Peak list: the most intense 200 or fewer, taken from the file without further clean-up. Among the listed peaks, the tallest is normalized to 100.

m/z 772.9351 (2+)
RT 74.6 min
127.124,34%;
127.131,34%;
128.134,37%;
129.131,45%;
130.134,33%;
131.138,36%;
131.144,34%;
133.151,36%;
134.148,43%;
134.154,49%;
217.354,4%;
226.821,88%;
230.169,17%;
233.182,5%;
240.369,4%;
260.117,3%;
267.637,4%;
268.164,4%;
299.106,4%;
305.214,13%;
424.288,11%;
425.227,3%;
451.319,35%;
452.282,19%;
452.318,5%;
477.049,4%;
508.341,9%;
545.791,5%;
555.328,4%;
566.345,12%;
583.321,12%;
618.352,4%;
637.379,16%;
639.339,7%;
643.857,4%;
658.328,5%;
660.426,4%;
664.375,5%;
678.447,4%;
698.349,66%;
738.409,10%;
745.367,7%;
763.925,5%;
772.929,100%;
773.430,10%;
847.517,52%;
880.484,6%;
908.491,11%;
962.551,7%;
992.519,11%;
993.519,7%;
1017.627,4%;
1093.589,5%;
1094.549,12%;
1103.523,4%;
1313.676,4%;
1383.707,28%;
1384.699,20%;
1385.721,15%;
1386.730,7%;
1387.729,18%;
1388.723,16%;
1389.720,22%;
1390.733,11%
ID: [+304.2071]-FMDPIADK[+304.2071] 99%
Molecular formula: C58[13C]14H115N11[15N]4O19S | Calculated monoisotopic mass: 1543.8565 Da | Precursor mass error: -0.6 ppm | Bonds covered: 6 of 7 | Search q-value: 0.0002 | Source protein: CDP-diacylglycerol--glycerol-3-phosphate 3-phosphatidyltransferase (pgsA, Q6MLT8) | Order taken from the database: P4-I5
Ions assigned: prec^2 772.929 | b3 698.349 | y5 847.517 | tag reporter 134.154 | tag reporter 129.131 | tag reporter 134.148 | tag reporter 128.134 | tag reporter 133.151 | tag reporter 131.138 | y1 451.319 | tag reporter 131.144 | tag reporter 127.124 | tag reporter 127.131 | tag reporter 130.134 | b1 452.282 | y3 637.379 | tag ion 305.214 | y2 566.345 | b2 583.321 | b7 1094.549 | a1 424.288 | b5 908.491 | prec^2 isotope 773.430 | y6 962.551 | y1 isotope 452.318 | y7 1093.589 | prec-H2O^2 763.925 | a2 555.328

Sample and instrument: Organism: Bdellovibrio bacteriovorus HD100. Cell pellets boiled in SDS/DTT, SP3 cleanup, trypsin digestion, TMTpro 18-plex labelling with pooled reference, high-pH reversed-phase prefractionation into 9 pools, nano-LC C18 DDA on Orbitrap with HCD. Sample details: strain: HD100 and K-12 MG1655; material: cell pellet; genotype: wild type; medium: Ca/HEPES buffer. Proteolytic enzyme: trypsin. Measured on Orbitrap Fusion Lumos.